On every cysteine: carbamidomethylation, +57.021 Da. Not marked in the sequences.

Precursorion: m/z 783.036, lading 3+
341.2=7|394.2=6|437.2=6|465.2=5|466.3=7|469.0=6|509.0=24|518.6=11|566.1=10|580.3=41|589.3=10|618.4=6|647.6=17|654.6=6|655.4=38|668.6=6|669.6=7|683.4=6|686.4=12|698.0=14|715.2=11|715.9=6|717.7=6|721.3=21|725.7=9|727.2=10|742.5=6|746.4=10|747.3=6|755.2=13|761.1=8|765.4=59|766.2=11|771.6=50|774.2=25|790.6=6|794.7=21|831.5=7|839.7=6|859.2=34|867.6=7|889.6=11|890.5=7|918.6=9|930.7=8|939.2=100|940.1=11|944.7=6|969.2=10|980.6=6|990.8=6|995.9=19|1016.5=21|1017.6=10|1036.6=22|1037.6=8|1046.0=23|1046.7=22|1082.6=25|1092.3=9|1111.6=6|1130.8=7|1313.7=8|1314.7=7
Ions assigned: 341.2 is b3-NH3, 509.0 is y9++, 566.1 is y10++, 618.4 is y5, 647.6 is y11++, 698.0 is y17+++, 715.2 is b11++ or y6-H2O, 721.3 is y12++, 790.6 is y7, 794.7 is y13++, 859.2 is y14++, 939.2 is y15++, 995.9 is y16++, 1016.5 is y9, 1017.6 is y9 iso1, 1036.6 is b17++ or b8-H2O, 1046.0 is y17++
Sequence: QQTLCEFFYNPEGDTKLEK, probability 99%
Modifications: only the fixed ones | Chemical formula: C104H155N25O35S | Monoisotopic mass: 2346.0838 Da | Intensity explained: 39% | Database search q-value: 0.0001 | Protein match: Glycosyl transferase, group 1 family protein (NWMN_0527, A0A0H3KB58) | Order not shown by the fragments: P11-E12, G13-D14, T15-K19

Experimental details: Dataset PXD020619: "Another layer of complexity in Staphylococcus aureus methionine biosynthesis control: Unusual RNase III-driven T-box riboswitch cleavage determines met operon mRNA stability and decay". Taxon: Staphylococcus aureus subsp. aureus str. Newman. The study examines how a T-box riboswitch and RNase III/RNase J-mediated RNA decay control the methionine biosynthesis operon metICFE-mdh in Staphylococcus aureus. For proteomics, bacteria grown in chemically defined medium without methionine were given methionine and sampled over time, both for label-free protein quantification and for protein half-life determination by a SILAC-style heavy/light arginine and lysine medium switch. Sample details: strain: Newman; material: cells; medium: chemically defined medium without methionine; treatment: methionine addition after methionine deprivation; dose: 10 mM methionine; time: 240 min after methionine addition; method: Orbitrap Elite, label-free. Cleavage enzyme: trypsin. MS/MS fragmentation: CID. Fragment masses are of low resolution, good to about 0.5 m/z.